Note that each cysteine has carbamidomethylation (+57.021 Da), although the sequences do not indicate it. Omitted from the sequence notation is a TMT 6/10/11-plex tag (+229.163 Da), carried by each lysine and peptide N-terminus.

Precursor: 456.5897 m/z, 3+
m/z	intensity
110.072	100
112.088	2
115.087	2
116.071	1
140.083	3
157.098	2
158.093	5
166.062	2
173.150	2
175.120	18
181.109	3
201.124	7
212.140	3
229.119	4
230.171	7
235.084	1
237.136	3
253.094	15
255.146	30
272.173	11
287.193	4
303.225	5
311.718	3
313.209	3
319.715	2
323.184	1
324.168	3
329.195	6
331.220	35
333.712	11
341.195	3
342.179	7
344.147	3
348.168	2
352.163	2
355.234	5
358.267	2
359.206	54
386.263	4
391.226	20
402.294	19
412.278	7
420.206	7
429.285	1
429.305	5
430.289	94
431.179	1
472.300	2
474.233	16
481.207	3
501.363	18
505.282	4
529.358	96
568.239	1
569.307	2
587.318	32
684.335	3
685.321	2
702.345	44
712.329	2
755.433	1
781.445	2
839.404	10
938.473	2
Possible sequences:
#1 TVVHDLDSPR (99%)
Formula: C56[13C]4H99N16[15N]O19 | Calculated mass: 1366.7408 Da | Error: +4.7 ppm | Matched intensity: 91% | Bonds covered: 9 of 9 | Source protein: ATP-dependent endonuclease of the OLD family-like protein (Dhaf_4449, B8FVQ2) | Species: Desulfitobacterium hafniense | Measured neutral mass: 1366.747 Da | Termini: one end was not made by the enzyme | Residues the ladder does not order: none
Fragment matches:
110.072	100	imm. H
112.088	2	imm. R-NH3
115.087	2	unassigned
116.071	1	unassigned
140.083	3	unassigned
157.098	2	unassigned
158.093	5	y1-NH3
166.062	2	unassigned
173.150	2	unassigned
175.120	18	y1
181.109	3	unassigned
201.124	7	internal DL-CO
212.140	3	unassigned
229.119	4	internal DL
230.171	7	whole tag
235.084	1	unassigned
237.136	3	internal VH
253.094	15	internal HD
255.146	30	y2-NH3
272.173	11	y2
287.193	4	unassigned
303.225	5	a1
311.718	3	unassigned
313.209	3	unassigned
319.715	2	unassigned
323.184	1	unassigned
324.168	3	unassigned
329.195	6	unassigned
331.220	35	b1
333.712	11	b4^2
341.195	3	y3-H2O
342.179	7	y3-NH3
344.147	3	internal DLD
348.168	2	unassigned
352.163	2	internal VHD
355.234	5	unassigned
358.267	2	unassigned
359.206	54	y3
386.263	4	unassigned
391.226	20	b5^2
402.294	19	a2
412.278	7	b2-H2O
420.206	7	y7^2
429.285	1	unassigned
429.305	5	unassigned
430.289	94	b2
431.179	1	internal DLDS
472.300	2	unassigned
474.233	16	y4
481.207	3	internal HDLD
501.363	18	a3
505.282	4	b7^2
529.358	96	b3
568.239	1	unassigned
569.307	2	y5-H2O
587.318	32	y5
684.335	3	y6-H2O
685.321	2	y6-NH3
702.345	44	y6
712.329	2	unassigned
755.433	1	unassigned
781.445	2	b5
839.404	10	y7
938.473	2	y8

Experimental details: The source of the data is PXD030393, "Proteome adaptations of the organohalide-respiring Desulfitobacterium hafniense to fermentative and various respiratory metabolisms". Species sampled: Desulfitobacterium hafniense DCB-2. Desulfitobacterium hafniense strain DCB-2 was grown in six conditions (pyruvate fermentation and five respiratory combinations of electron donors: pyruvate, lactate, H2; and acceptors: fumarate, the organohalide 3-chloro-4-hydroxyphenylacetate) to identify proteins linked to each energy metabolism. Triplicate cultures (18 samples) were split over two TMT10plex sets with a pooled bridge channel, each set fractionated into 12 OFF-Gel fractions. The sample: strain: DCB-2; material: cells; extract: OFF-Gel peptide fraction; fraction: 04. Proteins were subjected to digestion with trypsin. Setup: Orbitrap Fusion Lumos, HCD.